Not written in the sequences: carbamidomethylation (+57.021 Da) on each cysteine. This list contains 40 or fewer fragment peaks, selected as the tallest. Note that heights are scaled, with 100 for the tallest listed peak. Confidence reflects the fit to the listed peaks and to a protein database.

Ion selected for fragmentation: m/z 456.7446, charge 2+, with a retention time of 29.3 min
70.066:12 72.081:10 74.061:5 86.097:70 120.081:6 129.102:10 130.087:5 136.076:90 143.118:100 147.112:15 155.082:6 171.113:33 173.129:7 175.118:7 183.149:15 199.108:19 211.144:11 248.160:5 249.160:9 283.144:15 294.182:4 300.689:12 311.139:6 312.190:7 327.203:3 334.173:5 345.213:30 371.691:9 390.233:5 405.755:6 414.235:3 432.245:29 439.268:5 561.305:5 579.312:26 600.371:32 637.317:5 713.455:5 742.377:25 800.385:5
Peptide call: GLYFSPTK
Conf.: almost certain
Modified residues: none
Molecular formula: C44H65N9O12
Calculated mass: 911.4753 Da
Mass error: -0.7 ppm
Matched intensity: 78%
Bond coverage: 6 of 7
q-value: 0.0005
Species: Psylliodes chrysocephalus
Observed mass: 911.475 Da
Order taken from the database: G1-L2
What each peak is: 70.066 -> imm. P, 74.061 -> imm. T, 86.097 -> imm. L/I, 120.081 -> imm. F, 129.102 -> y1-H2O, 130.087 -> y1-NH3, 136.076 -> imm. Y, 143.118 -> a2, 147.112 -> y1, 171.113 -> b2, 199.108 -> int PT, 248.160 -> y2, 283.144 -> int YF-CO, 311.139 -> int YF, 327.203 -> y3-H2O, 334.173 -> b3, 345.213 -> y3, 371.691 -> y6^2, 414.235 -> y4-H2O, 432.245 -> y4, 561.305 -> y5-H2O, 579.312 -> y5, 742.377 -> y6

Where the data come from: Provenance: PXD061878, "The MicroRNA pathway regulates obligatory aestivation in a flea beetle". Species sampled: Psylliodes chrysocephalus. The sample: material: whole body, adult females (pool of 4). The enzyme used for digestion was trypsin. Fragmentation was carried out by HCD, with Q Exactive as the instrument.